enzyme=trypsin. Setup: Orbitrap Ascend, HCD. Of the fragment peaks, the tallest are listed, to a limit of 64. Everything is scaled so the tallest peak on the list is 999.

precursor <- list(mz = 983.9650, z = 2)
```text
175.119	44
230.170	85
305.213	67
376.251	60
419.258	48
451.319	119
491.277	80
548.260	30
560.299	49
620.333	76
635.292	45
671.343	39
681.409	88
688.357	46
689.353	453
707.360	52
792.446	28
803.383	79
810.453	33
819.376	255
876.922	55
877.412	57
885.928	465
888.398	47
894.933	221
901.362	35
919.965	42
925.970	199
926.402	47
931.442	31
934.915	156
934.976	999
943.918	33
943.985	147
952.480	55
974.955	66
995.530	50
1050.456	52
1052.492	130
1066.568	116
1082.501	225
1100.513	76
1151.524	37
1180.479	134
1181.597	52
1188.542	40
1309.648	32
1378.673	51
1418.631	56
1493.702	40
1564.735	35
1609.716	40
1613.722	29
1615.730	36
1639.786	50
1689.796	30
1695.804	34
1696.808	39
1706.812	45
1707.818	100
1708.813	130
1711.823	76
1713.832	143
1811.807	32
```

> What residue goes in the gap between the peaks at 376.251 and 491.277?
The distance between the peaks is 115.026, which fits the residue mass of aspartate (D), 115.027.

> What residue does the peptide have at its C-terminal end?
Lysine, i.e. K.

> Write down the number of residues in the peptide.
12 amino acid residues.

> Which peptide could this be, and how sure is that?
(tmtpro)-ADS(ph)QDAGQETEK(tmtpro)
P(correct): 0.99

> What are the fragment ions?
intact tag = 305.213, b(1) = 376.251, y(1) = 451.319, b(2) = 491.277, b(3)-H3PO4 = 560.299, y(3) = 681.409, b(4)-H3PO4 = 688.357, y(4)-H2O = 792.446, b(5)-H3PO4 = 803.383, y(4) = 810.453, b(5) = 901.362, b(7)-H3PO4 = 931.442, precursor-H3PO4++ = 934.976, precursor-H2O++ = 974.955, y(6) = 995.530, y(7) = 1066.568, y(8) = 1181.597, b(9)-H3PO4 = 1188.542, y(9) = 1309.648, y(10)-H3PO4 = 1378.673, b(11)-H3PO4 = 1418.631, y(11)-H3PO4 = 1493.702

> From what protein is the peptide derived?
A-kinase anchor protein 12 (AKAP12, Q02952), residues 1585 to 1596.

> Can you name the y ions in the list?
y1, y3, y4, y6, y7, y8 and y9.

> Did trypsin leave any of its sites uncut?
No missed sites.

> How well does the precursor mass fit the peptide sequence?
The m/z should be 983.9662 in theory, so the error is -1.2 ppm.